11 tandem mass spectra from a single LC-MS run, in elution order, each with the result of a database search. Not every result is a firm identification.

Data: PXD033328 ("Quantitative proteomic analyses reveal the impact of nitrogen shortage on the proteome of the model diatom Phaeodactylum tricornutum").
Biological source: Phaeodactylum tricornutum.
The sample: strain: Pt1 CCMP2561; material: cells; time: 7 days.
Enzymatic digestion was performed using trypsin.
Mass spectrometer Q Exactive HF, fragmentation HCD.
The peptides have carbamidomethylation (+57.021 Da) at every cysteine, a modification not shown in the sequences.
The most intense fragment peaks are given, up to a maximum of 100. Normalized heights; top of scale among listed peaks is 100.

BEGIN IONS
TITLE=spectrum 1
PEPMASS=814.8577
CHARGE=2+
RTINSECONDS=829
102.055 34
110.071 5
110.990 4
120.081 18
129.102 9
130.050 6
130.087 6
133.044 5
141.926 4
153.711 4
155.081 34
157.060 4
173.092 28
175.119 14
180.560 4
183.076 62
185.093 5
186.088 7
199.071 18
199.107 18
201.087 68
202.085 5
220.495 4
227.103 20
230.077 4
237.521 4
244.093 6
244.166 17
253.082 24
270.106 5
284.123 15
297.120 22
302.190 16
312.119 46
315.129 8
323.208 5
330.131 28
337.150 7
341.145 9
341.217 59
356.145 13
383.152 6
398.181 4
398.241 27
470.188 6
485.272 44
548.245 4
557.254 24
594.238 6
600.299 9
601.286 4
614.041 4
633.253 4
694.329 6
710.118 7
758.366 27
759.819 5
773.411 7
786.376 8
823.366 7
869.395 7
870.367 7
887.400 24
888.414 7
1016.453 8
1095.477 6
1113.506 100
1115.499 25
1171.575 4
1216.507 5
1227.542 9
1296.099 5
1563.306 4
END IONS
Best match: EAEANPEEGTDSGPPK picked at isotope +1 - very strong, 99%
Protein: NECAP PHear domain-containing protein (PTTT1_LOCUS29162, A0A8J9SYL8)
Position in protein: 125-140
Organism: Phaeodactylum tricornutum
Peak assignments: a1 102.055 | y1-18 129.102 | y1-17 130.087 | internal-GP 155.081 | a2 173.092 | b2-18 183.076 | internal-AN 186.088 | internal-PE-28 199.107 | b2 201.087 | internal-PE 227.103 | y2 244.166 | internal-EAN-18 297.120 | b3-18 312.119 | internal-EAN 315.129 | y3-18 323.208 | b3 330.131 | internal-NPE 341.145 | y3 341.217 | internal-PEE 356.145 | b4-18 383.152 | y4 398.241 | internal-NPEE 470.188 | y5 485.272 | y11-18^2 548.245 | y11^2 557.254 | y6 600.299 | y8 758.366 | y9-18 869.395 | y9 887.400 | y10 1016.453 | y11 1113.506 | y12 1227.542

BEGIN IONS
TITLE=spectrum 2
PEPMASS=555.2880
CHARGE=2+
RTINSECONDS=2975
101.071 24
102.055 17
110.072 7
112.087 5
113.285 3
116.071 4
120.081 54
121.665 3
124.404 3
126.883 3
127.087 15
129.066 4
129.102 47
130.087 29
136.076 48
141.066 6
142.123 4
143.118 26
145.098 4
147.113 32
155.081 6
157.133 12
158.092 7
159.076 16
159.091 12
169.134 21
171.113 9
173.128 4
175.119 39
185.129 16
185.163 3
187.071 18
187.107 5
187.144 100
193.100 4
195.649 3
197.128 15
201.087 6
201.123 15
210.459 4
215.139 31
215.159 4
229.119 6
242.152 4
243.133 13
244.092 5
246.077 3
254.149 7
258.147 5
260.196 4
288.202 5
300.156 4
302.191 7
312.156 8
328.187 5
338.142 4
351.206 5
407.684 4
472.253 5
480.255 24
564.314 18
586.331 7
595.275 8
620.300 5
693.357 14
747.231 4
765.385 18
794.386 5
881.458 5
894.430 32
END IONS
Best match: TLEGIDASFR picked at isotope +1 - very strong, 98%
Protein: CAP-Gly domain-containing protein (PHATR_46726, B5Y3L1)
Position in protein: 739-748
Organism: Phaeodactylum tricornutum
Peak assignments: imm. E 102.055 | imm. R-17 112.087 | imm. F 120.081 | y1-17 158.092 | y1 175.119 | a2 187.144 | b2-18 197.128 | b2 215.139 | internal-LEG 300.156 | y4 480.255 | y5 595.275 | y7 765.385 | y8 894.430

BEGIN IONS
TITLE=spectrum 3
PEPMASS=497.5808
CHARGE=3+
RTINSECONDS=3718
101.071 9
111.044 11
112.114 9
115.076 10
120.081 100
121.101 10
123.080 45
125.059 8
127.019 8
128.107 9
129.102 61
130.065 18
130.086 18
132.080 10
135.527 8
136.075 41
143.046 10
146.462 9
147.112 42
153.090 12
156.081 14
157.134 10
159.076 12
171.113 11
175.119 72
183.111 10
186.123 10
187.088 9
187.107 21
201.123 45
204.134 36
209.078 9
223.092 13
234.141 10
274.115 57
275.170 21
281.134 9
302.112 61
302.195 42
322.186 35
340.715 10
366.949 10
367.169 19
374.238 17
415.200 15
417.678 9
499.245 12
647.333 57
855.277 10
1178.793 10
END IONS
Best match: DWISQNVSADVAGK picked at isotope +1 - very strong, 98%
Protein: Triosephosphate isomerase (PTTT1_LOCUS40567, A0A8J9T2Y1)
Position in protein: 209-222
Organism: Phaeodactylum tricornutum
Peak assignments: imm. Q 101.071 | y1-18 129.102 | y1-17 130.086 | y1 147.112 | y2-18 186.123 | y2-17 187.107 | y2 204.134 | a2 274.115 | y3 275.170 | b2 302.112 | y4 374.238 | b3 415.200 | y7 647.333

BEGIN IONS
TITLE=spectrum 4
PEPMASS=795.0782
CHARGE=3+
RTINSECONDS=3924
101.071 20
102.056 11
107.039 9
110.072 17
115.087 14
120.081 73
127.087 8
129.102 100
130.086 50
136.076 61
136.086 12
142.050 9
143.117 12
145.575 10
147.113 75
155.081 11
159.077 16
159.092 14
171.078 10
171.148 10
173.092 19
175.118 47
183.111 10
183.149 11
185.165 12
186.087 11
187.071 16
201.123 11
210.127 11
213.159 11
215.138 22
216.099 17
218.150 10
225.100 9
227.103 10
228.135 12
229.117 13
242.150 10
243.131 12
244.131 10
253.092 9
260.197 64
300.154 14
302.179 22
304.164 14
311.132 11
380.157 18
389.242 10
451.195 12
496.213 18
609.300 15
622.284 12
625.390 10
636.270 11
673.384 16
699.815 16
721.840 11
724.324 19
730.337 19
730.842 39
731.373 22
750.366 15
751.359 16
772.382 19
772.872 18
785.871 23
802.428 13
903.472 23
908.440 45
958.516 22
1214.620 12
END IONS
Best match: AATDHLDALINTDKTEGGIADLK picked at isotope +1 - strong, 90%
Protein: Amine oxidase domain-containing protein (PTTT1_LOCUS54454, A0A8J9SYE4)
Position in protein: 367-389
Organism: Phaeodactylum tricornutum
Peak assignments: imm. E 102.056 | imm. H 110.072 | a2 115.087 | y1-18 129.102 | y1-17 130.086 | y1 147.113 | internal-GGI 228.135 | internal-GIA 242.150 | b3 244.131 | y2 260.197 | internal-LDA 300.154 | b5 496.213 | b6 609.300 | y7 673.384 | b7 724.324 | b14-18^2 731.373 | y8 802.428 | y9 903.472 | b9 908.440

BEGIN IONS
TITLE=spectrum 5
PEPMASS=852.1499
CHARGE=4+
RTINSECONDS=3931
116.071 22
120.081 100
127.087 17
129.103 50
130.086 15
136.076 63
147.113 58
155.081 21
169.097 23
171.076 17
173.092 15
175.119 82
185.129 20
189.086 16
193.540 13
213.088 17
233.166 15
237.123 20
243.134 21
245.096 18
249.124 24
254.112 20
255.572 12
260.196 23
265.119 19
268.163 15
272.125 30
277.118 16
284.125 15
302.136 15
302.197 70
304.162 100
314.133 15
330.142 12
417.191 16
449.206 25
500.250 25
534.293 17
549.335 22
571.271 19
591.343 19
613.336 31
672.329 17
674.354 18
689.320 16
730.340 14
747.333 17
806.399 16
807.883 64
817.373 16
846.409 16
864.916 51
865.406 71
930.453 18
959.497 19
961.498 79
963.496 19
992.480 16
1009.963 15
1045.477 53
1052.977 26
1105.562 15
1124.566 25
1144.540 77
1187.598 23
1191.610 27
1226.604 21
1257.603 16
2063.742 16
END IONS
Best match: IAM[Oxidation]PALPSFGGGGGASSSDNPSSPLESQDVRDER picked at isotope +1 - strong, 90%
Protein: Uncharacterized protein (PHATRDRAFT_49964, B7GCG4)
Position in protein: 291-324
Organism: Phaeodactylum tricornutum
Peak assignments: imm. F 120.081 | y1 175.119 | b2 185.129 | internal-PSS-18 254.112 | b3-64 268.163 | internal-PSS 272.125 | y2 304.162 | b5 500.250 | b6 613.336 | y11^2 672.329 | y5 674.354 | y14^2 807.883 | y15^2 864.916 | y19^2 1052.977

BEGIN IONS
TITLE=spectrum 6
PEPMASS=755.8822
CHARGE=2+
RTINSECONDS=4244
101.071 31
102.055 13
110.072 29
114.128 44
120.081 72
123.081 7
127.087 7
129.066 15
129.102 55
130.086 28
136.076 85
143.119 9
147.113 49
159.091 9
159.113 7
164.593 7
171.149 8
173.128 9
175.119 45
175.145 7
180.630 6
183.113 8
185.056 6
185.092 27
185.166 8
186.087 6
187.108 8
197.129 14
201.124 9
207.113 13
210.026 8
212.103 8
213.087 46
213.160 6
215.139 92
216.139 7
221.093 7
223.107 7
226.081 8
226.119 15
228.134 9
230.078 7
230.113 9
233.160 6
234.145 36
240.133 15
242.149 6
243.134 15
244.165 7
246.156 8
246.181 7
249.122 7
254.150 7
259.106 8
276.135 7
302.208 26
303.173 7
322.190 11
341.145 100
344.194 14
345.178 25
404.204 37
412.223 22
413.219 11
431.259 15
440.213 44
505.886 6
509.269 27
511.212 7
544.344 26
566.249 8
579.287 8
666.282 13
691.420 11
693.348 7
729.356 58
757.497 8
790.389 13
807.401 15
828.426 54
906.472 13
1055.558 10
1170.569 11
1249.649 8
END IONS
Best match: EIPDQVVGYFQSK picked at isotope +1 - very strong, 99%
Protein: VWFA domain-containing protein (PTTT1_LOCUS27084, A0A8J9TED1)
Position in protein: 230-242
Organism: Phaeodactylum tricornutum
Peak assignments: imm. Q 101.071 | a1 102.055 | imm. F 120.081 | y1-18 129.102 | y1-17 130.086 | imm. Y 136.076 | y1 147.113 | a2 215.139 | y2 234.145 | b2 243.134 | internal-PDQ 341.145 | y3-18 344.194 | y3-17 345.178 | internal-PDQV 440.213 | y4 509.269 | b5-17 566.249 | y6 729.356 | y7 828.426 | y9 1055.558 | y10 1170.569

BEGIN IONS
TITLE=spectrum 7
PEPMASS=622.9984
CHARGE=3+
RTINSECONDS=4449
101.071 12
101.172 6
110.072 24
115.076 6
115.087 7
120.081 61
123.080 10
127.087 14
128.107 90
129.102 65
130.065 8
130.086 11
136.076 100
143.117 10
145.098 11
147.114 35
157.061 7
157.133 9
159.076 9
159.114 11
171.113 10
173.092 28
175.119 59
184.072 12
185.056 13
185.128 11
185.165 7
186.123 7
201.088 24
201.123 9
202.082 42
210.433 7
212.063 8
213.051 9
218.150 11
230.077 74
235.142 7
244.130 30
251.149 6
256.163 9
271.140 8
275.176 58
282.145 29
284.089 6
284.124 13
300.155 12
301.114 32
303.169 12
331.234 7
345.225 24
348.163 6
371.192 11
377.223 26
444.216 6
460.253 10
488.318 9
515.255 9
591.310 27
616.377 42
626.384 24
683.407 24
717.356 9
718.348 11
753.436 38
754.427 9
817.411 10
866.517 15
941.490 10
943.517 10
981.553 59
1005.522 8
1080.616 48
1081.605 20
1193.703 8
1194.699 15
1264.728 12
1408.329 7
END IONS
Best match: NDAETAALVDLHQTLVR picked at isotope +1 - very strong, 99%
Protein: Uncharacterized protein (PHATRDRAFT_44949, B7FW76)
Position in protein: 43-59
Organism: Phaeodactylum tricornutum
Peak assignments: imm. Q 101.071 | imm. H 110.072 | y1 175.119 | a2 202.082 | b2-18 212.063 | b2-17 213.051 | b2 230.077 | internal-TAA 244.130 | b3-17 284.089 | b3 301.114 | y6^2 377.223 | y4 488.318 | y5 616.377 | y6 753.436 | y7 866.517 | y8 981.553 | y9 1080.616 | y10 1193.703 | y10 iso1 1194.699 | y11 1264.728

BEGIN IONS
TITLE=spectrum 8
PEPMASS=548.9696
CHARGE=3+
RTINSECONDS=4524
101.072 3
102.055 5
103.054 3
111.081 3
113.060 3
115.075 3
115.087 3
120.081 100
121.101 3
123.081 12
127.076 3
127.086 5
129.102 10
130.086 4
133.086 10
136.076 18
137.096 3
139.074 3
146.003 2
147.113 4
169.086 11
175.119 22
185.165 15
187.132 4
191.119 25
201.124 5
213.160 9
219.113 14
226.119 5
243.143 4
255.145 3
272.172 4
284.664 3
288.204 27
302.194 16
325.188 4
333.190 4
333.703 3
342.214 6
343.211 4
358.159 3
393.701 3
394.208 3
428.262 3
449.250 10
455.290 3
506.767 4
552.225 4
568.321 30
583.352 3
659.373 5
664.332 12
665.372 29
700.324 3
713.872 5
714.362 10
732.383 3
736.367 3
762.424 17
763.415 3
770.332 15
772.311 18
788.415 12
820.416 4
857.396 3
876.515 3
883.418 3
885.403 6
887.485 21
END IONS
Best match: [Carbamyl]-AKVLQTAASSIEDLR - very weak, 20%; else AK[Carbamyl]VLQTAASSIEDLR - very weak, 20%
The doubt is over which residue is modified.
Peak assignments for the first candidate: imm. Q 101.072 | imm. E 102.055 | y1 175.119 | b2-17 226.119 | b2 243.143 | y2 288.204 | b3-17 325.188 | b6-18^2 333.703 | b3 342.214 | b4 455.290 | b5 583.352 | y6-18 714.362 | y6 732.383

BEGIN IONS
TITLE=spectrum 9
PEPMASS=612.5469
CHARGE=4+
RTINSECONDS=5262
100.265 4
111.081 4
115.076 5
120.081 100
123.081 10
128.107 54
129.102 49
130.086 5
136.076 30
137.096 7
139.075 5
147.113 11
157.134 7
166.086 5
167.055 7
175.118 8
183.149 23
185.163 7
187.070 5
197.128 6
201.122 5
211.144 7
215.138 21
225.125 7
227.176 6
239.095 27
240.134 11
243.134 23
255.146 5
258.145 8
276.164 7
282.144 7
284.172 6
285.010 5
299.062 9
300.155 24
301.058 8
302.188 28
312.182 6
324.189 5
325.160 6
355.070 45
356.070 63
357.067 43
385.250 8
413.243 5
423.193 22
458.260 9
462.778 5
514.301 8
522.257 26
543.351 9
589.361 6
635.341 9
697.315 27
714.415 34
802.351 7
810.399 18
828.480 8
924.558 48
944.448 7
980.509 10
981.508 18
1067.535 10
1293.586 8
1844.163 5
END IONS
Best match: KEPDEDRFLAFSDNFLVM[Oxidation]EK picked at isotope +1 - strong, 90%
Protein: Cathepsin propeptide inhibitor domain-containing protein (PTTT1_LOCUS478, A0A8J9SWT6)
Position in protein: 55-74
Organism: Phaeodactylum tricornutum
Peak assignments: imm. F 120.081 | y1-18 129.102 | y1-17 130.086 | y1 147.113 | b2-18 240.134 | b2 258.145 | y3 423.193 | y4-64 458.260 | y4 522.257 | y5 635.341

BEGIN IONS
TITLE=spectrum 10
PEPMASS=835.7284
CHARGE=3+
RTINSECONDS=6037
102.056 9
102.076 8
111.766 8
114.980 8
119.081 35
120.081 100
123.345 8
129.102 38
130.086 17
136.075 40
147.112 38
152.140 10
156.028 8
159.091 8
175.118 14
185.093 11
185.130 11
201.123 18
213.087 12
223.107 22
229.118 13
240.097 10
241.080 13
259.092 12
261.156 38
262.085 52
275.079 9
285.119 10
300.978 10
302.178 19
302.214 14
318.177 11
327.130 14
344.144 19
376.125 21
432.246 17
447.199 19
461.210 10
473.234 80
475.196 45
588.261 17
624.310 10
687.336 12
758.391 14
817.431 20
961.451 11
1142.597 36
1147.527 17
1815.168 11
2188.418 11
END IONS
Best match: VEDLLEDQGATADVVDFVDPDNK picked at isotope +1 - strong, 90%
Protein: Uncharacterized protein (PHATRDRAFT_36211, B7G0P8)
Position in protein: 590-612
Organism: Phaeodactylum tricornutum
Peak assignments: imm. E 102.056 | imm. F 120.081 | y1-18 129.102 | y1-17 130.086 | y1 147.112 | a2 201.123 | b2 229.118 | y2 261.156 | internal-PDN 327.130 | b3 344.144 | y4 473.234 | y5 588.261 | y6 687.336

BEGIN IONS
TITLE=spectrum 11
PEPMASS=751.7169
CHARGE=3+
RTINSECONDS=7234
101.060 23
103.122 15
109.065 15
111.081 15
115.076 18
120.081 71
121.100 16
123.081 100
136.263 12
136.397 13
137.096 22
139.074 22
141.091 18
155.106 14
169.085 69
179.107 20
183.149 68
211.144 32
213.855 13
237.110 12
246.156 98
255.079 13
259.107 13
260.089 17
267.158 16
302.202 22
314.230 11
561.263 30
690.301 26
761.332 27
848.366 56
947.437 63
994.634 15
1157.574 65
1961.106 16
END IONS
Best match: SGDFAGSVFLLPIVSAEEADAR picked at isotope +2 - strong, 90%
Protein: Thioredoxin domain-containing protein (PHATRDRAFT_50084, B7GCV6)
Position in protein: 214-235
Organism: Phaeodactylum tricornutum
Peak assignments: imm. F 120.081 | internal-LP-28 183.149 | internal-LP 211.144 | y2 246.156 | b3 260.089 | y5 561.263 | y6 690.301 | y7 761.332 | y8 848.366 | y9 947.437 | y11 1157.574